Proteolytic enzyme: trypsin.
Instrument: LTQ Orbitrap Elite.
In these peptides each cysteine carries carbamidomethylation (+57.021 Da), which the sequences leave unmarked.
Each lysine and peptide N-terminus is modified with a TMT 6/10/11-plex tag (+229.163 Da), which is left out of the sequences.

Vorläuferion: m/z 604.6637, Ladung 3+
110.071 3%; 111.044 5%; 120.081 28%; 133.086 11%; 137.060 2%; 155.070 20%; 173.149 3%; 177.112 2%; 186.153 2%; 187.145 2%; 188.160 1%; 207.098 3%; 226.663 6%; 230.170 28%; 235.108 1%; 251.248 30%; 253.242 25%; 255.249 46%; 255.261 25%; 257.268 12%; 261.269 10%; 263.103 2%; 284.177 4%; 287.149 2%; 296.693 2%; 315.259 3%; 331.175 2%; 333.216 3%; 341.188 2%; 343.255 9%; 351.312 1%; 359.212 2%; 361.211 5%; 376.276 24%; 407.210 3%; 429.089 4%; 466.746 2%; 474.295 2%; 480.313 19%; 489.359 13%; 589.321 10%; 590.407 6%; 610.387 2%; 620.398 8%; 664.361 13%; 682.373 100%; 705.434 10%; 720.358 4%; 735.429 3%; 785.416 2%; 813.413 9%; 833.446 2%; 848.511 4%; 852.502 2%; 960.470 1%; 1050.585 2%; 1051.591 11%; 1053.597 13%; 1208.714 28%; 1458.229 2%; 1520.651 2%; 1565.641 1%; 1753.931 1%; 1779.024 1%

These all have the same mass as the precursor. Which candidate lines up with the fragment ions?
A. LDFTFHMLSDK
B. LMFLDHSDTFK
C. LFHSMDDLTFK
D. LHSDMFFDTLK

D, namely LHSDMFFDTLK.

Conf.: high, 99%
Peaks accounted for: 110.071 is H immonium | 120.081 is F immonium | 230.170 is cleaved tag | 235.108 is int(FD-CO) | 263.103 is int(FD) | 284.177 is b3^2+ | 315.259 is a1 | 343.255 is b1 | 376.276 is y1 | 407.210 is b5^2+ | 480.313 is b2 | 489.359 is y2 | 590.407 is y3 | 664.361 is b4-H2O | 682.373 is b4 | 705.434 is y4 | 785.416 is a5 | 813.413 is b5 | 852.502 is y5